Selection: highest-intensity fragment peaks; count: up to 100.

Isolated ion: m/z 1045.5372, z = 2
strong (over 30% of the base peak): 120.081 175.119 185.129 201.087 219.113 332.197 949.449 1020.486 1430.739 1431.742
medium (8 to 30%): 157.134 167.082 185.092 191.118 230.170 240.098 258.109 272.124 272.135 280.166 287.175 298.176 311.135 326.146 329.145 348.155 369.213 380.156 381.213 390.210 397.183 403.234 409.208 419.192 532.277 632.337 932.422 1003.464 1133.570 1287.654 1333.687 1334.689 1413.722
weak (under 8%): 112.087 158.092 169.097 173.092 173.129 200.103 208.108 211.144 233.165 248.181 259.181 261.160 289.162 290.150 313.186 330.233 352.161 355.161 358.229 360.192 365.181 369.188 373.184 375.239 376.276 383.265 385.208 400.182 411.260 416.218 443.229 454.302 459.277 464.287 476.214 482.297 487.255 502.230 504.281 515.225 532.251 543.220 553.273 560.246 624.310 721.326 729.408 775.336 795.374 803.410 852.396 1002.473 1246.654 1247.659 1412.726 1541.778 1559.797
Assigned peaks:
175.12	y1+ +R
289.16	y2+ +N
390.21	y3+ +T
553.27	y4+ +Y
624.31	y5+ +A
795.37	y7+ +GN
852.40	y8+ +G
949.45	y9+ +P
1020.49	y10+ +A
1133.57	y11+ +I
1246.65	y12+ +L
1333.69	y13+ +S
1430.74	y14+ +P
185.13	b2+ +AL
332.20	b3+ +F
403.23	b4+ +A
532.28	b5+ +E
158.09	y1-NH3+
272.14	y2-NH3+
373.18	y3-NH3+
721.33	y6-NH3+
932.42	y9-NH3+
1002.47	y10-H2O+
1003.46	y10-NH3+
502.23	y10-NH3++
1412.73	y14-H2O+
1413.72	y14-NH3+
1541.78	y15-NH3+
157.13	a2+
375.24	a4+
504.28	a5+
167.08	int PS-H2O
169.10	int AP
173.09	int AE-CO
185.09	int PS
191.12	int FA-CO
201.09	int AE
219.11	int FA
233.17	int LF-CO
240.10	int EQ-H2O
258.11	int EQ
261.16	int LF
280.17	int PSL-H2O
298.18	int PSL
311.14	int AEQ-H2O
326.15	int PGGN
329.15	int AEQ
348.16	int FAE
355.16	int EQP
397.18	int PGGNA
411.26	int PSLI
476.21	int FAEQ
482.30	int PSLIA
560.25	int PGGNAY
112.09	imm. R-NH3
120.08	imm. F
1247.66	y12+ M+1
1334.69	y13+ M+1
1431.74	y14+ M+1
Candidate: ALFAEQPSLIAPGGNAYTNR
Posterior probability: 0.99
Elemental formula: C93H144N26O29
Precursor mass error: +0.3 ppm
Bond coverage: 17 of 19
Species: Synechococcus elongatus
Stretches of unproven order: A1-L2, G14-N15

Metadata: Organism: Synechococcus elongatus PCC 7942 = FACHB-805. Recorded for this sample: strain: PCC 7942. Peptides were generated by digestion with trypsin. Instrument = Q Exactive HF.